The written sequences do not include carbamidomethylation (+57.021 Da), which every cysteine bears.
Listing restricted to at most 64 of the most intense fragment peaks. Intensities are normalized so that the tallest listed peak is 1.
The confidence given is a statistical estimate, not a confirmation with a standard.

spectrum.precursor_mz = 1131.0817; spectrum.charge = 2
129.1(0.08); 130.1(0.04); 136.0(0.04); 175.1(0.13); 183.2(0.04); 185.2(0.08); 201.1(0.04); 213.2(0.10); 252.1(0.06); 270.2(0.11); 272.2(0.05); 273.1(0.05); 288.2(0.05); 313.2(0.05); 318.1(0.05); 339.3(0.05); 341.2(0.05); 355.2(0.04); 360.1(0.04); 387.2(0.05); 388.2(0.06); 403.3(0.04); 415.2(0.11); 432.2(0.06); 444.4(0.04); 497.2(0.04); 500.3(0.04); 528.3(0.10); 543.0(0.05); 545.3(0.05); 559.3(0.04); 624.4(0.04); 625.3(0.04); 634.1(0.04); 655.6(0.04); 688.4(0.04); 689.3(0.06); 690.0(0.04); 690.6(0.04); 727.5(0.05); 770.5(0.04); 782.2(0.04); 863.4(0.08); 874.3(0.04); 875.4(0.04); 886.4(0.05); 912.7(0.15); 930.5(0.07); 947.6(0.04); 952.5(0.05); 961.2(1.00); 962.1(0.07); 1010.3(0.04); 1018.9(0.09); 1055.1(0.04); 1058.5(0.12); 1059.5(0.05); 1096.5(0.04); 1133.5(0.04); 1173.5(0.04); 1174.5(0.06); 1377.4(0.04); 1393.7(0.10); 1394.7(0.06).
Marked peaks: [(175.1, "y1"), (688.4, "y6"), (930.5, "y9"), (1058.5, "y10"), (1173.5, "y11"), (1393.7, "y13"), (912.7, "y17 2+"), (961.2, "y18 2+"), (213.2, "b2"), (270.2, "b3"), (341.2, "b4"), (185.2, "a2"), (313.2, "a4"), (727.5, "a8"), (1059.5, "y10 isotope"), (1394.7, "y13 isotope")]
Best candidate: LVGAPPGYIGYDQGGQLTEAVR
Probability: 99%
Alternatives: -
PTMs: none
Monoisotopic mass: 2260.1488 Da
Bond coverage: 10 of 21
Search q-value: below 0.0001
From protein: Chaperone protein ClpB (clpB, I7G296)
Species: Mycolicibacterium smegmatis
Order not shown by the fragments: L1-V2, P6-I9, G10-Y11, G14-Q16, L17-V21

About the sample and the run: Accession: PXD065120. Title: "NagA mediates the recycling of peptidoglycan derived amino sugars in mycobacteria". Source organism: Mycolicibacterium smegmatis. Sample details: material: whole cells; medium: Middlebrook 7H9; time: mid-exponential phase (OD600 0.8); genotype: wild type. Digest: trypsin. Instrument: Orbitrap Fusion. Fragment masses are of low resolution, good to about 0.5 m/z.